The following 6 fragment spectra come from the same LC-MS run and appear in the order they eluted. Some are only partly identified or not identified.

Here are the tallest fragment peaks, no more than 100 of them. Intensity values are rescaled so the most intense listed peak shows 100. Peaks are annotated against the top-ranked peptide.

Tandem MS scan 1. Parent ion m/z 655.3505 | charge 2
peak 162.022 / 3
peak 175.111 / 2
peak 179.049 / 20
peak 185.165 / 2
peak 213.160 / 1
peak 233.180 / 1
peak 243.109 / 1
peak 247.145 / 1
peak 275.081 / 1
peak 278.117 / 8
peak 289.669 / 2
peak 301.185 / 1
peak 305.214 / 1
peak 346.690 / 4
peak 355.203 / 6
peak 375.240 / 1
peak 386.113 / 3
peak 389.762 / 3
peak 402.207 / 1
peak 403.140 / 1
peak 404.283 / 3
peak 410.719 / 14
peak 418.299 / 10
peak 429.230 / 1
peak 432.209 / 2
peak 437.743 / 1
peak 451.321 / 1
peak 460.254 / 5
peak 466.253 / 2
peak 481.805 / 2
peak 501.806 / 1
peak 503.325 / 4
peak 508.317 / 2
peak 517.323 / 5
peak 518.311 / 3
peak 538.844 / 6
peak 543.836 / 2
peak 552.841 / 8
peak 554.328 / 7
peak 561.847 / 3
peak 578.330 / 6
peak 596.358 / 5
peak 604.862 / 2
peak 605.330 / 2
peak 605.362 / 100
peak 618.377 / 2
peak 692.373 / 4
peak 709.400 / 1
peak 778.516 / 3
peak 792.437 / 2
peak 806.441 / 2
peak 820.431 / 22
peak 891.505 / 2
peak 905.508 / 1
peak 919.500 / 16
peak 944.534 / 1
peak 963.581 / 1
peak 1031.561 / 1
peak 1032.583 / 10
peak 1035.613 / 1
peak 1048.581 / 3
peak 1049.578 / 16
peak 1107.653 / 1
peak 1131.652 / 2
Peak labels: 179.049 = y(1) | 278.117 = y(2) | 418.299 = b(1) | 578.330 = b(2) | 692.373 = b(3) | 820.431 = b(4) | 919.500 = b(5) | 1032.583 = b(6) | 1131.652 = b(7) | 792.437 = a(4) | 891.505 = a(5) | 403.140 = int(C[+57.0215]NQ) | 305.214 = tag ion
Candidate sequences:
1) [+304.2071]-IC[+57.0215]NQVLVC[+57.0215], firm
Chemical formula: C49[13C]7H97N13[15N]2O16S2
Precursor error: +0.7 ppm
Backbone bonds with an ion: 7 of 7
Organism: Mus musculus

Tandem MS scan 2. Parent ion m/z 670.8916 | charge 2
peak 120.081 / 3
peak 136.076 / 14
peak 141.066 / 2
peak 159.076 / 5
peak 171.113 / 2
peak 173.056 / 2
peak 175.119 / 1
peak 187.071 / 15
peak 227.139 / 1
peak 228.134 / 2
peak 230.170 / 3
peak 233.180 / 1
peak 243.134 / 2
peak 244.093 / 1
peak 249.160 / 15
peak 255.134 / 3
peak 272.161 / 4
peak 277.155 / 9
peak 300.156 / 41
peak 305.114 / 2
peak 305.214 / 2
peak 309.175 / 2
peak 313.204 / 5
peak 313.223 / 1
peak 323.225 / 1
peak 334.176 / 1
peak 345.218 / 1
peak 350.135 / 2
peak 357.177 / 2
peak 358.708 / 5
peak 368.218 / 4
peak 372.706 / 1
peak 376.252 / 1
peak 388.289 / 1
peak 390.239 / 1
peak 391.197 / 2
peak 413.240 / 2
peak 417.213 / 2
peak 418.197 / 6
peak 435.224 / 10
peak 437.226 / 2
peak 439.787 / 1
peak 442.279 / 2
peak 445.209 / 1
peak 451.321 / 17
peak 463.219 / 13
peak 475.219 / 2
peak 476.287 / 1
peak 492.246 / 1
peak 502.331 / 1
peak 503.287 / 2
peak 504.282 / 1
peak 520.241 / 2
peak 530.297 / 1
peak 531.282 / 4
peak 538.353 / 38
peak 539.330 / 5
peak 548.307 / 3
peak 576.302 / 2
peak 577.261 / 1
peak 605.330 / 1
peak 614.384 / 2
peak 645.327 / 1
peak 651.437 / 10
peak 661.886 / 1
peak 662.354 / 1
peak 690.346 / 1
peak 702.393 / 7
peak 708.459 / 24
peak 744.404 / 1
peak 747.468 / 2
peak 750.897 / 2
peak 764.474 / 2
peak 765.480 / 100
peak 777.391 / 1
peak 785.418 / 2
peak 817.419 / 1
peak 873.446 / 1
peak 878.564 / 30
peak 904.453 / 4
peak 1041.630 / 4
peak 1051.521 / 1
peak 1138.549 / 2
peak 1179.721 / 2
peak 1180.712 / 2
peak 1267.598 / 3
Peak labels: 451.321 = y(1) | 538.353 = y(2) | 651.437 = y(3) | 708.459 = y(4) | 765.480 = y(5) | 878.564 = y(6) | 439.787 = y(6)^2+ | 1041.630 = y(7) | 187.071 = b(2) | 300.156 = b(3) | 463.219 = b(4) | 576.302 = b(5) | 690.346 = b(7) | 747.468 = y(5)-H2O | 445.209 = b(4)-H2O | 785.418 = b(8)-H2O | 159.076 = a(2) | 272.161 = a(3) | 435.224 = a(4) | 548.307 = a(5) | 662.354 = a(7) | 661.886 = precursor-H2O^2+ | 171.113 = int(IG) | 228.134 = int(IGG) | 243.134 = int(EL) | 249.160 = int(LY-CO) | 277.155 = int(LY) | 334.176 = int(YIG) | 390.239 = int(LYI) | 391.197 = int(YIGG) | 136.076 = Y immonium | 305.214 = tag ion
Candidate sequences:
1) GELYIGGLSK[+304.2071], firm
Chemical formula: C55[13C]7H102N12[15N]2O18
Precursor error: +1.1 ppm
Backbone bonds with an ion: 8 of 9

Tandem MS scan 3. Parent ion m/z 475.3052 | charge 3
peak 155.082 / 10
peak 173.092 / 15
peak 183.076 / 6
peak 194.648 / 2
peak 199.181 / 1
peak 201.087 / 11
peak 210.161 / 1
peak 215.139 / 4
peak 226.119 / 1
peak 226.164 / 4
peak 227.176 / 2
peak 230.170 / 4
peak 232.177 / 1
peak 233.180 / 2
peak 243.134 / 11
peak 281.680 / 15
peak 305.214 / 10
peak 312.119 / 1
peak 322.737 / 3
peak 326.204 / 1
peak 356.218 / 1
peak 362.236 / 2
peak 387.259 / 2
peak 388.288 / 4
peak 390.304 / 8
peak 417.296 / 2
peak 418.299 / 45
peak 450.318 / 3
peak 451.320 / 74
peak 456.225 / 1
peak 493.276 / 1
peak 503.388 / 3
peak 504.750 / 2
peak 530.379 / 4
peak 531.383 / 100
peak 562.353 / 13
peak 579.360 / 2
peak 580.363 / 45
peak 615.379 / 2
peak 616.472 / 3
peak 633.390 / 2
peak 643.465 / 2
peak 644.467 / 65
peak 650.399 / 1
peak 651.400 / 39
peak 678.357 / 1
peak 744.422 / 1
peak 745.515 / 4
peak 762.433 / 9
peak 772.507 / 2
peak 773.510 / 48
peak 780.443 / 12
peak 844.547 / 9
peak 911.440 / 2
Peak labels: 451.320 = y(1) | 226.164 = y(1)^2+ | 580.363 = y(2) | 651.400 = y(3) | 326.204 = y(3)^2+ | 780.443 = y(4) | 418.299 = b(1) | 531.383 = b(2) | 644.467 = b(3) | 773.510 = b(4) | 844.547 = b(5) | 562.353 = y(2)-H2O | 281.680 = y(2)-H2O^2+ | 633.390 = y(3)-H2O | 762.433 = y(4)-H2O | 390.304 = a(1) | 503.388 = a(2) | 616.472 = a(3) | 745.515 = a(4) | 173.092 = int(EA-CO) | 183.076 = int(EA-H2O) | 199.181 = int(LL-CO) | 201.087 = int(EA) | 215.139 = int(LE-CO) | 227.176 = int(LL) | 243.134 = int(LE) | 356.218 = int(LLE) | 305.214 = tag ion
Candidate sequences:
1) [+304.2071]-LLLEAEK[+304.2071], fair
2) [+304.2071]-IILEAEK[+304.2071], speculative
Leucine and isoleucine cannot be told apart here.

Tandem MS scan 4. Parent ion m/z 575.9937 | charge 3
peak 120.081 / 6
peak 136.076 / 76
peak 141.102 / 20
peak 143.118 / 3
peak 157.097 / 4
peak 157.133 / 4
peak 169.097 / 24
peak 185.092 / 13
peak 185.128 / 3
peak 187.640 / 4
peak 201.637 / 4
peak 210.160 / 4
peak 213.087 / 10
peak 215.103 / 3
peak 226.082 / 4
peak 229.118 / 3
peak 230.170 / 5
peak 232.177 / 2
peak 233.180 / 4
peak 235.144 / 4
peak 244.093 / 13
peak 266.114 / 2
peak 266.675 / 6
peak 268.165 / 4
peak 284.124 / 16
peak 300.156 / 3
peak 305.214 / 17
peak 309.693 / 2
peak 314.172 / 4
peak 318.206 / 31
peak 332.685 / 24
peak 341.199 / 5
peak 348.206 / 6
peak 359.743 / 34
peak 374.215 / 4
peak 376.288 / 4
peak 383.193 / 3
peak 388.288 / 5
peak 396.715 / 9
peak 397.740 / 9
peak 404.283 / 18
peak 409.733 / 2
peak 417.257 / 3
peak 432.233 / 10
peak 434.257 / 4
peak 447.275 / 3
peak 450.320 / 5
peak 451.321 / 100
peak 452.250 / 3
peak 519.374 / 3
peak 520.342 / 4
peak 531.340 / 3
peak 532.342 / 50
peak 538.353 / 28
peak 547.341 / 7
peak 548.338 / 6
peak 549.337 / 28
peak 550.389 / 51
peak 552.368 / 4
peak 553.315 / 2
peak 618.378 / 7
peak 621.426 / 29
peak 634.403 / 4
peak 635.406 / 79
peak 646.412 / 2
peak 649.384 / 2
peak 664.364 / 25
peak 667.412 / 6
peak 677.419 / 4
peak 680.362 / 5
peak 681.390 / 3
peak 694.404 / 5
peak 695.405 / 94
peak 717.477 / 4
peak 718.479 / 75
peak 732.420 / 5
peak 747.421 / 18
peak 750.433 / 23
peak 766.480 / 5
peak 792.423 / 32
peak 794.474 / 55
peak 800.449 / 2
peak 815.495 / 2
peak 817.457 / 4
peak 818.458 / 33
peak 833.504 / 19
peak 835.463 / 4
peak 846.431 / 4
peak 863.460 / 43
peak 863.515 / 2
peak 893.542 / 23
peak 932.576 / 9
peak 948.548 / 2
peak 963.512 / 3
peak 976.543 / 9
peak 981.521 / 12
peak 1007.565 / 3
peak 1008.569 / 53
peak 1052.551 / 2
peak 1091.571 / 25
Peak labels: 451.321 = y(1) | 538.353 = y(2) | 635.406 = y(3) | 318.206 = y(3)^2+ | 750.433 = y(4) | 863.515 = y(5) | 549.337 = b(2) | 664.364 = b(3) | 792.423 = b(4) | 863.460 = b(5) | 976.543 = b(6) | 1091.571 = b(7) | 520.342 = y(2)-H2O | 618.378 = y(3)-NH3 | 309.693 = y(3)-NH3^2+ | 732.420 = y(4)-H2O | 846.431 = b(5)-NH3 | 835.463 = a(5) | 948.548 = a(6) | 300.156 = int(ALD) | 120.081 = F immonium | 305.214 = tag ion
Candidate sequences:
1) [+304.2071]-PFDQALDPSK[+304.2071], firm
Chemical formula: C66[13C]14H126N14[15N]4O23
Precursor error: -0.1 ppm
Backbone bonds with an ion: 8 of 9
Organism: Mus musculus

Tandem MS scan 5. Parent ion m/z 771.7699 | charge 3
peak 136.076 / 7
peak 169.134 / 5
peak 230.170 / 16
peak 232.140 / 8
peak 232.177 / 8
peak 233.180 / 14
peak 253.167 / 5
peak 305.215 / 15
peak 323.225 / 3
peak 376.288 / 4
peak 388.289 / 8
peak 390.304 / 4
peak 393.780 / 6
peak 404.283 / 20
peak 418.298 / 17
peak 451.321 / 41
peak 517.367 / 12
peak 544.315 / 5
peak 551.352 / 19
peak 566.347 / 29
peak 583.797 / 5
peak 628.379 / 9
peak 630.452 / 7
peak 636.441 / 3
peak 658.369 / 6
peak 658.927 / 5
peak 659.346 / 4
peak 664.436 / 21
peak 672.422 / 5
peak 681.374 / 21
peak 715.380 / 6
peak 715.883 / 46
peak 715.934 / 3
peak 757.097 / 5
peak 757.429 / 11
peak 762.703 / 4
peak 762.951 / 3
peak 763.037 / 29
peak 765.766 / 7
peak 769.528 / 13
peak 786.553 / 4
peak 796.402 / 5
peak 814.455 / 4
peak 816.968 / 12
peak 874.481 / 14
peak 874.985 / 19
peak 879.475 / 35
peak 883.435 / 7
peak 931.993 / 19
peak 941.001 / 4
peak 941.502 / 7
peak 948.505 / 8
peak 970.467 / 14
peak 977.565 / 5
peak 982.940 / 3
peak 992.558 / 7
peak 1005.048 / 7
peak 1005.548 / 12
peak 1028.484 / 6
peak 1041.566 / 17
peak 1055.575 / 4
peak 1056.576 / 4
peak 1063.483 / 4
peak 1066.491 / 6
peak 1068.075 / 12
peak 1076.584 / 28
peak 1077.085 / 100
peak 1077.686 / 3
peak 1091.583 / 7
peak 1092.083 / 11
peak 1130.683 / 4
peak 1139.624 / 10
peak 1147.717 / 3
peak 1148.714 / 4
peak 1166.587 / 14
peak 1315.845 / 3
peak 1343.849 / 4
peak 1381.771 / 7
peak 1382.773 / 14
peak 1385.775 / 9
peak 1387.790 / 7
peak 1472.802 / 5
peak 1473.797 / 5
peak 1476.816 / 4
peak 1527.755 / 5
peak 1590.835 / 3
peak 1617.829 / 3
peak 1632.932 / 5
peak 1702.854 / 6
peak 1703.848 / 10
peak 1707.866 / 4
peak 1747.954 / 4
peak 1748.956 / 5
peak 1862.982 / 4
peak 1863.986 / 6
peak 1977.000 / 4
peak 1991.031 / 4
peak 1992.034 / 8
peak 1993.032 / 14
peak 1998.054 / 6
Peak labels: 451.321 = y(1) | 566.347 = y(2) | 681.374 = y(3) | 796.402 = y(4) | 883.435 = y(5) | 970.467 = y(6) | 1166.587 = y(8) | 583.797 = y(8)^2+ | 1527.755 = y(11) | 948.505 = y(14)^2+ | 418.298 = b(1) | 517.367 = b(2) | 630.452 = b(3) | 786.553 = b(4) | 393.780 = b(4)^2+ | 1147.717 = b(7) | 1343.849 = b(9) | 672.422 = b(9)^2+ | 715.934 = b(10)^2+ | 1632.932 = b(12) | 816.968 = b(12)^2+ | 1747.954 = b(13) | 874.481 = b(13)^2+ | 1862.982 = b(14) | 931.993 = b(14)^2+ | 769.528 = b(4)-NH3 | 1130.683 = b(7)-NH3 | 390.304 = a(1) | 1315.845 = a(9) | 765.766 = precursor-H2O^3+ | 136.076 = Y immonium | 305.215 = tag ion | 874.985 = b(13)^2+ isotope | 1148.714 = b(7) isotope | 1748.956 = b(13) isotope | 1863.986 = b(14) isotope
Candidate sequences:
1) [+304.2071]-LVIRPYTPVSSDDDK[+304.2071], firm
Chemical formula: C91[13C]14H171N21[15N]4O32
Precursor error: +0.2 ppm
Backbone bonds with an ion: 11 of 14
Organism: Mus musculus

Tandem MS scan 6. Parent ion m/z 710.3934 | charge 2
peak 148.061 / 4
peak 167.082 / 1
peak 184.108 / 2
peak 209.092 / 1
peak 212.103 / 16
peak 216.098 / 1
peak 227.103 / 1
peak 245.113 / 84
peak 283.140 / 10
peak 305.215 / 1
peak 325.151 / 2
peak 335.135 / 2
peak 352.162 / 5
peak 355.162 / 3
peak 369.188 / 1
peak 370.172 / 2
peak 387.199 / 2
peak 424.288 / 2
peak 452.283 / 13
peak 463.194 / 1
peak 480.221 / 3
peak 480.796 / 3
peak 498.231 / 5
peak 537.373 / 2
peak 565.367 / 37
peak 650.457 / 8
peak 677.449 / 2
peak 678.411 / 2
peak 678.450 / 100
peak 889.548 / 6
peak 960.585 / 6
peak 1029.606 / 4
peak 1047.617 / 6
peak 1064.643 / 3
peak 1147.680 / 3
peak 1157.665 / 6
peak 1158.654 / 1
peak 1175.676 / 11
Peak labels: 148.061 = y(1) | 245.113 = y(2) | 452.283 = b(1) | 565.367 = b(2) | 678.450 = b(3) | 889.548 = b(5) | 960.585 = b(6) | 1047.617 = b(7) | 1175.676 = b(8) | 227.103 = y(2)-H2O | 355.162 = y(3)-H2O | 1029.606 = b(7)-H2O | 1157.665 = b(8)-H2O | 1158.654 = b(8)-NH3 | 424.288 = a(1) | 537.373 = a(2) | 650.457 = a(3) | 1147.680 = a(8) | 184.108 = int(PN-CO) | 212.103 = int(PN) | 216.098 = int(SQ) | 283.140 = int(PNA) | 370.172 = int(PNAS) | 498.231 = int(PNASQ) | 305.215 = tag ion
Candidate sequences:
1) [+304.2071]-FLIPNASQPE, firm
Chemical formula: C59[13C]7H103N13[15N]2O19
Precursor error: -0.5 ppm
Backbone bonds with an ion: 8 of 9
Organism: Mus musculus

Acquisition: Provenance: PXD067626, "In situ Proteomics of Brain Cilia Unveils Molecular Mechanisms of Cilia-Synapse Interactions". The material is from Mus musculus. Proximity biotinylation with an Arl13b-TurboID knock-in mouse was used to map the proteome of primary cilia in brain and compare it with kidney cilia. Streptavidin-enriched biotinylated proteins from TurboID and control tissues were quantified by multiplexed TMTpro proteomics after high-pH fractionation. Conditions of this sample: extract: streptavidin-enriched biotinylated proteins; fraction: fraction 6. Digestion enzyme: trypsin. For these spectra the fragmentation method was HCD.